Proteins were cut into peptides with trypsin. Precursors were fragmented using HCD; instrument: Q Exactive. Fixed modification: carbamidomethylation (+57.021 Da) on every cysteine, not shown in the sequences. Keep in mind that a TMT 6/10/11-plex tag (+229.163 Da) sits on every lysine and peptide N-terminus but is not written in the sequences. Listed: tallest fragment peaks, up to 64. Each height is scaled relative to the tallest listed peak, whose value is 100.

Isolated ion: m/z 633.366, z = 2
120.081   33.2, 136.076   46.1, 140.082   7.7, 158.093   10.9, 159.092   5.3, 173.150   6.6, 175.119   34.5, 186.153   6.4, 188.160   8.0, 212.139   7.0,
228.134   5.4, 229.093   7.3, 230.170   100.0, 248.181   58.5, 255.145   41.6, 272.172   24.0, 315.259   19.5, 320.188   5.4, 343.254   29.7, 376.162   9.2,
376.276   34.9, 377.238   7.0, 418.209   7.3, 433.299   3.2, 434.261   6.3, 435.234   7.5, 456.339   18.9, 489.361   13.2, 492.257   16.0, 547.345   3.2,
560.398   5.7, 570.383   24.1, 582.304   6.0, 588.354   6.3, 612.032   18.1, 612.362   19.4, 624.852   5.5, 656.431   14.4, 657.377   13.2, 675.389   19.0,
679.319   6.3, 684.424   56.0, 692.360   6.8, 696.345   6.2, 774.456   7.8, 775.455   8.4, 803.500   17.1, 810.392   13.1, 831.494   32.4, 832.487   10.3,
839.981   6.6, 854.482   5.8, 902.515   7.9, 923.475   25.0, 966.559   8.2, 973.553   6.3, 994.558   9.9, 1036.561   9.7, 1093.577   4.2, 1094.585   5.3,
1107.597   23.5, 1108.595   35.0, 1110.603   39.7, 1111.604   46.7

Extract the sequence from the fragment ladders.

Precursor at m/z 633.366 and 2+, hence neutral mass 1264.717 Da.

In the y series, reading runs from the C-terminus and begins at water plus a proton (19.018):
y1 175.119: +156.101 = R
y2 272.172: +97.053 = P
y3 435.234: +163.062 = Y
y4 582.304: +147.070 = F
y5 696.345: +114.041 = N
y6 810.392: +114.047 = N
y7 923.475: +113.083 = L/I
How far from the last y ion to MH+? 342.25 = L/I with the terminal +229.16

Beginning at a proton (1.007), read the b ions from the N-terminus:
b1 343.254: +342.247 = L/I with the terminal +229.16
b2 456.339: +113.085 = L/I
b3 570.383: +114.044 = N
b4 684.424: +114.041 = N
b5 831.494: +147.070 = F
b6 994.558: +163.064 = Y
From the last b ion up to MH+ less water: 253.16 = a gap that fits P + R (order open)

Peptide: LLNNFYPR | calculated mass: 1264.713 Da. Note that the steps do not separate L from I.

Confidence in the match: 0.99
Peak labels:
175.12 → y1
272.17 → y2
435.23 → y3
582.30 → y4
696.35 → y5
810.39 → y6
923.48 → y7
343.25 → b1
456.34 → b2
570.38 → b3
684.42 → b4
831.49 → b5
994.56 → b6
158.09 → y1-NH3
255.15 → y2-NH3
418.21 → y3-NH3
679.32 → y5-NH3
315.26 → a1
656.43 → a4
803.50 → a5
966.56 → a6
624.85 → precursor-NH3²⁺
228.13 → internal LN
229.09 → internal NN
376.16 → internal NNF
120.08 → immonium F
136.08 → immonium Y
230.17 → cleaved tag